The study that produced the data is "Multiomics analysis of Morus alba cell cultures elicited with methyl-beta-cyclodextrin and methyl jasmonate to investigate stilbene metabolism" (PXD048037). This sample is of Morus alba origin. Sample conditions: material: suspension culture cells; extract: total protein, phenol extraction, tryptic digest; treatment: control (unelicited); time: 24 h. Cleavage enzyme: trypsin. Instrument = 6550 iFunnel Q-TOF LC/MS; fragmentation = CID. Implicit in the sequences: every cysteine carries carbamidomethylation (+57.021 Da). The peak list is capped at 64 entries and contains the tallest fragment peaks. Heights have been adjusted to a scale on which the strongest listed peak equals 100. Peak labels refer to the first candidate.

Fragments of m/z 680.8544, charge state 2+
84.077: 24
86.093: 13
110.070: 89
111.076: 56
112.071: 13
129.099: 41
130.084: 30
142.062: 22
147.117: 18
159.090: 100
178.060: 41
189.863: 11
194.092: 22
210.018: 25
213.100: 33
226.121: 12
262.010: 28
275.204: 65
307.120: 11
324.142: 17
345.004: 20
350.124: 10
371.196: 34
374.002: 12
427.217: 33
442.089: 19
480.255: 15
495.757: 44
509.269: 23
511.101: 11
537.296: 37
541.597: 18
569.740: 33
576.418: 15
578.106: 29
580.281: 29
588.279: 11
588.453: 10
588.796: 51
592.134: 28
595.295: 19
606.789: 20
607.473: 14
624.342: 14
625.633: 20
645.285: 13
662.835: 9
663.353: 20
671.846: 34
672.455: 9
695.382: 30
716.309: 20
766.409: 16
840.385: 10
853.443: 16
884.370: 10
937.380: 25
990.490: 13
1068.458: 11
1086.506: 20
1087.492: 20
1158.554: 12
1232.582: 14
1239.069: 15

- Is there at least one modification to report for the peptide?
  No.

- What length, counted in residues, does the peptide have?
  The peptide has 12 residues.

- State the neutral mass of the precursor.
  Using (m/z − 1.00728) × 2, the mass is 1359.694 Da.

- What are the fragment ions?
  {"imm(W)": 159.090, "imm(H)": 110.070, "y2": 275.204, "y10 2+": 588.796, "y9 2+": 495.757, "y4": 537.296, "parent-H2O 2+": 671.846, "y8 2+": 427.217, "y6": 695.382, "y1-NH3": 130.084, "y10-NH3 2+": 580.281, "b10": 1086.506, "b5": 595.295, "y8": 853.443, "y7": 766.409, "y9": 990.490, "imm(L/I)": 86.093, "y10-H2O": 1158.554}

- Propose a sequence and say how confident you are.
    LAWHSAGTFDKK, probability 0.99

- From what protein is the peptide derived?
  L-ascorbate peroxidase (APX, A0A2P1EDR3), residues 39 to 50; the same sequence is also encoded elsewhere (other genes: 1).

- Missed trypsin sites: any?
  The enzyme failed to cut after K11, giving a count of 1.

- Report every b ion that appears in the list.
  b5 and b10.